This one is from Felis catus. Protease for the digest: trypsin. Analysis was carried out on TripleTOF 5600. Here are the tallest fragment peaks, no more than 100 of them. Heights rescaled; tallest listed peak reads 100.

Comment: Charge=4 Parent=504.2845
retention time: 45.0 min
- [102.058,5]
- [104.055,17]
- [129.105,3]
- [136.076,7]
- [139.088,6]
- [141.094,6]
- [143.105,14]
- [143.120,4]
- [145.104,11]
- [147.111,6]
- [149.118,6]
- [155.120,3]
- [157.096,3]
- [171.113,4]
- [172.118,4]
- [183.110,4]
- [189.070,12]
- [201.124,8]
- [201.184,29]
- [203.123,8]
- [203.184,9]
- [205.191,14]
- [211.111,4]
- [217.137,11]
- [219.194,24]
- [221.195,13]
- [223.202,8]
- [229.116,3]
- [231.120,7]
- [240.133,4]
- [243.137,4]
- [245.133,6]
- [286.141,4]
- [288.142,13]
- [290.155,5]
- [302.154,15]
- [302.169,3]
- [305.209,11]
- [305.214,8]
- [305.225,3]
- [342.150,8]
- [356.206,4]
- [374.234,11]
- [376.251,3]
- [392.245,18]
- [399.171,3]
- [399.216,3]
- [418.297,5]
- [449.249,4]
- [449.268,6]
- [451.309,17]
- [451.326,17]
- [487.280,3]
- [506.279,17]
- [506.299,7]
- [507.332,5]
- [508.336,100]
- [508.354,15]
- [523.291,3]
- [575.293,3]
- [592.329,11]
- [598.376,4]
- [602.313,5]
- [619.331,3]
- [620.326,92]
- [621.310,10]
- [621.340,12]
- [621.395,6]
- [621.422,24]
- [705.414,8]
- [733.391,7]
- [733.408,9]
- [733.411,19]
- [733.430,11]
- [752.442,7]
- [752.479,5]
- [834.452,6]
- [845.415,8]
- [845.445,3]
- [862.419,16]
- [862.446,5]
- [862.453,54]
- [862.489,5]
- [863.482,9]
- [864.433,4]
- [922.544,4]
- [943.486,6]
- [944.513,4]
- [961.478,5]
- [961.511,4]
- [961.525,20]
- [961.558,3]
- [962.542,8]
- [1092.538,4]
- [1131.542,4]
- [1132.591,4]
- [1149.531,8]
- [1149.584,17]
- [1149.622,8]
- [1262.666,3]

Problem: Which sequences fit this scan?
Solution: [iTRAQ8plex]-SGGNLEVMGLMLGK[iTRAQ8plex]
Reliability: 99%
Lower-ranked matches: none close

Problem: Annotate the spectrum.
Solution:
y2	508.336
b4	620.326
b6	862.453
y3	621.422
b7	961.525
b5	733.411
b1	392.245
b3	506.279
b9	1149.584
M immonium	104.055
y1	451.326
internal MGL	302.154
internal MG	189.070
internal LM-CO	217.137
a5	705.414
intact tag	305.214
internal EV-CO	201.124
internal LM	245.133
b2	449.268
b4-H2O	602.313
b7-NH3	944.513
internal GL	171.113
b10	1262.666
b6-NH3	845.445
internal EV	229.116

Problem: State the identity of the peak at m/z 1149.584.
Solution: The annotation at m/z 1149.584 is b9, which stands for the first 9 residues (SGGNLEVMG), charge 1+.

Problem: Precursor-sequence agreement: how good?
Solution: m/z calculated: 504.2876. Resulting error: -6.1 ppm.

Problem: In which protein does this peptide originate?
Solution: MPN domain-containing protein (COPS5, A0ABI7WDK5), residues 71 to 84.